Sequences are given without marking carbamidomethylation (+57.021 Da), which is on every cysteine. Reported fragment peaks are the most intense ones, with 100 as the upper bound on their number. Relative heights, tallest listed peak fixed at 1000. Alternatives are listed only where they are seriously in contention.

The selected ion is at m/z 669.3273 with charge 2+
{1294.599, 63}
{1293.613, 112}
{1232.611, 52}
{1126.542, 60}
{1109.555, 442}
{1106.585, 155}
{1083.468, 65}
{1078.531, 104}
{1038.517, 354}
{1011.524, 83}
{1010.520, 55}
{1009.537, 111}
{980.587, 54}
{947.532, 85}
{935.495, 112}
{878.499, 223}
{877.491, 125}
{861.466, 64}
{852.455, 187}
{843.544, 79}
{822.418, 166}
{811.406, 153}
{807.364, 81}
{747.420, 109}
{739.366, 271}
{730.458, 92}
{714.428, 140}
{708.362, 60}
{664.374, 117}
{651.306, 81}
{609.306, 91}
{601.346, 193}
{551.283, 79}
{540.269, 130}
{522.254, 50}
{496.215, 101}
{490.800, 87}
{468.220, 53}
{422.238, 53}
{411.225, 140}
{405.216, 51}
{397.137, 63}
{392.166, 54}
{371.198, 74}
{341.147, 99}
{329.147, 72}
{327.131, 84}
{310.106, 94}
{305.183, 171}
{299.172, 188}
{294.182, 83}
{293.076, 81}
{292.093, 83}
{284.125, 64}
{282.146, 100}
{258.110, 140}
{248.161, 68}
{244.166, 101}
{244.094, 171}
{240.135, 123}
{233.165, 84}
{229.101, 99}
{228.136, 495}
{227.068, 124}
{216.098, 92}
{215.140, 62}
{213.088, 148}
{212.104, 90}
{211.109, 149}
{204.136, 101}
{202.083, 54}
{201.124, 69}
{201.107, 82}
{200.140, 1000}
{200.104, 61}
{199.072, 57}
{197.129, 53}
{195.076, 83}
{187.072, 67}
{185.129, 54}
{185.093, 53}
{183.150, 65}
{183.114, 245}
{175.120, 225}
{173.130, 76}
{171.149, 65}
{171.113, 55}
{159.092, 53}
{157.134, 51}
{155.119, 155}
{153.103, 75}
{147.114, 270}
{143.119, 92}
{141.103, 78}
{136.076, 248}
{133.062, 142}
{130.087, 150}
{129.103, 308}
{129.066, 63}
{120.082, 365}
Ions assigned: 147.114 [y1 +K]; 294.182 [y2 +F]; 422.238 [y3 +Q]; 551.283 [y4 +E]; 664.374 [y5 +L]; 811.406 [y6 +M[Oxidation]]; 1011.524 [y8 +SI]; 1126.542 [y9 +D]; 212.104 [b2 +NP]; 327.131 [b3 +D]; 129.103 [y1-H2O]; 130.087 [y1-NH3]; 405.216 [y3-NH3]; 195.076 [b2-NH3]; 310.106 [b3-NH3]; 397.137 [b4-NH3]; 120.082 [imm F]
Peptide: NPDSIM[Oxidation]LEQFK [90%]
Calculated monoisotopic mass: 1336.6333 Da
Cleavages seen: 8 of 10
Species: Arabidopsis thaliana
Precursor neutral mass: 1336.640 Da
Order not shown by the fragments: N1-P2, S4-I5

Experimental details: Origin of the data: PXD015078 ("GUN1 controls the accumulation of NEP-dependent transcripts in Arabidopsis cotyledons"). Sampled organism(s): Arabidopsis thaliana. Sample conditions: strain: Col-0; genotype: wild type; material: seedlings (cotyledons); treatment: none (no lincomycin); time: 6 days after sowing; extract: soluble protein fraction. Proteolytic enzyme: trypsin. The data come from Q Exactive.